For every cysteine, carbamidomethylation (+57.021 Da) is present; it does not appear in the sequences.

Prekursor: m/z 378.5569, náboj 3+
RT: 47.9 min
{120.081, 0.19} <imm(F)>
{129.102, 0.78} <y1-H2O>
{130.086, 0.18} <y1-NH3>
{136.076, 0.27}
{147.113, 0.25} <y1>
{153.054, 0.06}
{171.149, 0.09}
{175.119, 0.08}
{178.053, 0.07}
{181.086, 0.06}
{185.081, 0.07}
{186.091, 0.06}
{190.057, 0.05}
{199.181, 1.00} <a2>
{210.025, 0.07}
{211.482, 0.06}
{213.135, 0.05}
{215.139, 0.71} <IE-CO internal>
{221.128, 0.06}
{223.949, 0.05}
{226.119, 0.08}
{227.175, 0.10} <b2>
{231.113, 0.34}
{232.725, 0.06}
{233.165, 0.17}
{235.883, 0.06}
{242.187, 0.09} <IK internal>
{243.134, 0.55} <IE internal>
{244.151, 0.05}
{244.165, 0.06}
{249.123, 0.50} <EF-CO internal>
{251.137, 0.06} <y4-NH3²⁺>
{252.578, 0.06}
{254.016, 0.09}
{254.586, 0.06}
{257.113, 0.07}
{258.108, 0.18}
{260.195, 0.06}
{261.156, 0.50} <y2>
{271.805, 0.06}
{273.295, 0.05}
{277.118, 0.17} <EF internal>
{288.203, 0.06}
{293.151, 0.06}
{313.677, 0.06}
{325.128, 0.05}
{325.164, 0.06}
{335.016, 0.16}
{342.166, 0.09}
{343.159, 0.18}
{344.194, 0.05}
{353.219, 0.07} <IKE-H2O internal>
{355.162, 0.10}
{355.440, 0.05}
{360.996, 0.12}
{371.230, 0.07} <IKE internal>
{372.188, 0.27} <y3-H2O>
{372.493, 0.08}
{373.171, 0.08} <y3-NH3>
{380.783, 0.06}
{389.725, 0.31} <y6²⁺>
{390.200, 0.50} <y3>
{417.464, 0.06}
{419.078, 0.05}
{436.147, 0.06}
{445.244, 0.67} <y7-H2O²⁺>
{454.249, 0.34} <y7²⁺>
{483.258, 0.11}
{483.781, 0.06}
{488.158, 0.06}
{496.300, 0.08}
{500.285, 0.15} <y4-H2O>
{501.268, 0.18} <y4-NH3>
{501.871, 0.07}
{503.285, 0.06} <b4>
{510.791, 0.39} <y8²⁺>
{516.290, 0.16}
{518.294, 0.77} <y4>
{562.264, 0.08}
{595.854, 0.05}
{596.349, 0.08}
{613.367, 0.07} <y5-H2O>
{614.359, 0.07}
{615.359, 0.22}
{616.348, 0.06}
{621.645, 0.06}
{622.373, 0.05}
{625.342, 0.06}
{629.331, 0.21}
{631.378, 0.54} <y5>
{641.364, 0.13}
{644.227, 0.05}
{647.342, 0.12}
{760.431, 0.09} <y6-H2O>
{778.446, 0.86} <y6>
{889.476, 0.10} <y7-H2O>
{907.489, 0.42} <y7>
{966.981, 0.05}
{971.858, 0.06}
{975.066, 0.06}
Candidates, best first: {"LIEFIKENK": "99%"}
Modifications: none | Share of listed intensity explained: 65% | Bonds covered: 8 of 8 | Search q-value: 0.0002 | Protein: Isocitrate dehydrogenase (cbdbA408, A0A916KLY3) | Location: 139-147

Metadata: The sample originates from Dehalococcoides mccartyi CBDB1. Experimental condition: strain: CBDB1; material: cells; medium: carbonate-buffered synthetic medium with acetate, hydrogen and 1,2,3-trichlorobenzene. The protease used was trypsin.